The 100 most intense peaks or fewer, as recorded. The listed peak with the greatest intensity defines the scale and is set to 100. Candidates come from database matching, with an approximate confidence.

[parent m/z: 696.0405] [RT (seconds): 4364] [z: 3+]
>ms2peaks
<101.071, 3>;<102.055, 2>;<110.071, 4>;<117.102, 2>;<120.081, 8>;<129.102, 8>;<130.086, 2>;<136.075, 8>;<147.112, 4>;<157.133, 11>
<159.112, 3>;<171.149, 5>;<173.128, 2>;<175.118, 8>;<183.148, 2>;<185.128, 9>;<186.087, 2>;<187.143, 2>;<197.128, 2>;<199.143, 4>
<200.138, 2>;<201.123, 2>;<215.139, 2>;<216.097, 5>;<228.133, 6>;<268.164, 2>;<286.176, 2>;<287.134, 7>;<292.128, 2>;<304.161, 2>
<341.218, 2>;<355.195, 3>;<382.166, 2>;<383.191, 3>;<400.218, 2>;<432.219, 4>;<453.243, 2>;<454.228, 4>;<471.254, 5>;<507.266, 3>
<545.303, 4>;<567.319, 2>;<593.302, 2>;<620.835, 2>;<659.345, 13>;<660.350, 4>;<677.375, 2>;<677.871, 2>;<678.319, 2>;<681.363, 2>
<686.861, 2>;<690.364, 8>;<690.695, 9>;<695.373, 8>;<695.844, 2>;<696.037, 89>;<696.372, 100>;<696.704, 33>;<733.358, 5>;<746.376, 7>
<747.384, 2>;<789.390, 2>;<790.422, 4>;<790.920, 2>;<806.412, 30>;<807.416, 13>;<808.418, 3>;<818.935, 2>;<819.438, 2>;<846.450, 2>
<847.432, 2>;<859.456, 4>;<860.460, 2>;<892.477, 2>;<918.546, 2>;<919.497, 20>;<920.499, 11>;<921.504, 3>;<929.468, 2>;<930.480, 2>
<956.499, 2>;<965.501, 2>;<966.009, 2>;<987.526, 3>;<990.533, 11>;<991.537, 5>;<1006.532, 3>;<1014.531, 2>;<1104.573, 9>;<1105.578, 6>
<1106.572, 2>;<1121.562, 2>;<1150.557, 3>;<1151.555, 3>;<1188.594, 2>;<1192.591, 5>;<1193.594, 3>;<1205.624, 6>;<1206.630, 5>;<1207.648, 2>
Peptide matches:
  RVIEQTVREELPEGFQR | confident, 99%
Mods: none; Theoretical neutral mass: 2085.0967 Da; Intensity explained: 46%; Bond coverage: 6 of 16; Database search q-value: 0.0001; Protein: Acetyl-coenzyme A carboxylase carboxyl transferase subunit beta (accD, Q9KTA3); Neutral mass: 2085.100 Da
Peak labels:
  101.071 imm Q
  102.055 imm E
  120.081 b2-NH3^2
  175.118 y1
  507.266 y4
  620.835 b10^2
  677.375 b11^2
  677.871 b11^2+i
  690.364 parent-NH3^3
  690.695 parent-NH3^3+i
  696.037 parent^3
  696.372 parent^3+i
  696.704 parent^3+2i
  733.358 y6
  790.422 b13^2
  790.920 b13^2+i
  818.935 b14^2
  819.438 b14^2+i
  846.450 y7
  956.499 b16^2
  965.501 y16^2
  966.009 y16^2+i

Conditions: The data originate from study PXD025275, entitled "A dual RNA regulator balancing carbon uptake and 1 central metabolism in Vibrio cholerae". The sample originates from Vibrio cholerae O1 biovar El Tor str. N16961. Proteolysis: trypsin. Acquisition details: instrument Q Exactive Plus, fragmentation HCD.